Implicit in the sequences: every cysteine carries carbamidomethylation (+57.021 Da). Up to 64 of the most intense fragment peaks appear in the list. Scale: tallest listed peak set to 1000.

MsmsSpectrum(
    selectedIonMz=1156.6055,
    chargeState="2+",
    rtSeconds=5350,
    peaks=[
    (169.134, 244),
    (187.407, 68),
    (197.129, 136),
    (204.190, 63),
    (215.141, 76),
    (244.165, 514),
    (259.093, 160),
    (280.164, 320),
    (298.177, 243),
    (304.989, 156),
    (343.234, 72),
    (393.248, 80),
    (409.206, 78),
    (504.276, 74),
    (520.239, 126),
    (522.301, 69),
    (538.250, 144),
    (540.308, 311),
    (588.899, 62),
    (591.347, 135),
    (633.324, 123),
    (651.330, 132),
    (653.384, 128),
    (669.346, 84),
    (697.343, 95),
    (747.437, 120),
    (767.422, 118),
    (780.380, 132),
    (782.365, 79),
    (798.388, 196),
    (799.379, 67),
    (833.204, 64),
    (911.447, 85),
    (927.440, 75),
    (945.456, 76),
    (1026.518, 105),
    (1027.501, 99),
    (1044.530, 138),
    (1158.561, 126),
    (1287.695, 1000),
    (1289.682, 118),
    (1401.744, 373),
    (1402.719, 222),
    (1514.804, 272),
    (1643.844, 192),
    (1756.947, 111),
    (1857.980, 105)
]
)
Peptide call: EEPVTLELNPDNTLGVTFVPK (very strong, 99%)
Calculated mass: 2311.1947 Da
Precursor error: +0.7 ppm
Precursor neutral mass: 2311.196 Da
Order not shown by the fragments: P3-V4, P10-L14, G15-V16, T17-F18, P20-K21
Annotated peaks:
- 1287.695: y12
- 244.165: y2
- 1401.744: y13
- 280.164: internal PVT-H2O
- 1514.804: y14
- 169.134: internal PV-CO
- 298.177: internal PVT
- 798.388: b7
- 1643.844: y15
- 259.093: b2
- 538.250: b5-H2O
- 197.129: internal PV
- 591.347: y5
- 780.380: b7-H2O
- 651.330: b6-H2O
- 653.384: internal PVTLEL
- 747.437: y7
- 1756.947: y16
- 1857.980: y17
- 669.346: b6
- 215.141: internal TL
- 343.234: y3

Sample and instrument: Proteolytic enzyme: trypsin. Measured on Q Exactive HF-X (HCD).